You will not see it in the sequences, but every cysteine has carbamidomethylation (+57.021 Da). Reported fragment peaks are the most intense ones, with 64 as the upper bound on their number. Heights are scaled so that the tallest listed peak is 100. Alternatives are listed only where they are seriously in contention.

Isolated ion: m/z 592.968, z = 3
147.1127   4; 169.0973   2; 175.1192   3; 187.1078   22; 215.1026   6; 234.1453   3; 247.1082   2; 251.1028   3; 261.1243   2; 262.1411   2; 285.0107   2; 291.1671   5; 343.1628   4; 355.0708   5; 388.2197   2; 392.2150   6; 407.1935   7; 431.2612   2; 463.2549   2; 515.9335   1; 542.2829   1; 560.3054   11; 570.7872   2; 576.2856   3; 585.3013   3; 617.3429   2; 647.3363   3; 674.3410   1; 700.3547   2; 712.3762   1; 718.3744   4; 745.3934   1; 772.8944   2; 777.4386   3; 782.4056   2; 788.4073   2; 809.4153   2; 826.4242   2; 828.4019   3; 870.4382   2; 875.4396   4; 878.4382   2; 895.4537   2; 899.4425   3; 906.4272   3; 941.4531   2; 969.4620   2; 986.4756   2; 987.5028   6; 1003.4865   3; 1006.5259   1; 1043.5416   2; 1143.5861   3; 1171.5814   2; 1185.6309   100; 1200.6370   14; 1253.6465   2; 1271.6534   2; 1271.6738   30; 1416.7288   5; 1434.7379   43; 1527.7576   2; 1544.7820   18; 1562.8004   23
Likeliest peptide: DVQYAGRPTAASPATGSK
Estimated confidence: 99%
Modified residues: none | Molecular formula: C75H121N23O27 | Theoretical neutral mass: 1775.8802 Da | Share of listed intensity explained: 50% | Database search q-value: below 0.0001 | From protein: 2-oxoglutarate dehydrogenase complex component E1 (g.37313, A0A1B6F0F5) | Residues: 991-1008 | Residues the ladder does not order: D1-V2, G6-A10
Peak labels: 147.1127 -> y1+, 169.0973 -> PA internal, 187.1078 -> a2+, 215.1026 -> b2+, 234.1453 -> y2+, 291.1671 -> y3+, 343.1628 -> b3+, 392.2150 -> y4+, 463.2549 -> y5+, 560.3054 -> y6+, 647.3363 -> y7+, 718.3744 -> y8+, 772.8944 -> y16-H2O++, 1200.6370 -> y13+, 1271.6738 -> y14+, 1416.7288 -> y15-H2O+, 1434.7379 -> y15+, 1544.7820 -> y16-H2O+, 1562.8004 -> y16+

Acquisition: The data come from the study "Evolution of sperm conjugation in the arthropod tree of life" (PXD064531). The study traces how sperm conjugation evolved across arthropods and uses comparative proteomics of spermatostyles (sperm conjugate structures) from true bugs to test for molecular convergence with beetles. Spermatostyles pooled from several males were prepared in two replicate samples per species, each split into four gel slices. Cleavage enzyme: trypsin. The instrument used was Orbitrap Fusion Lumos.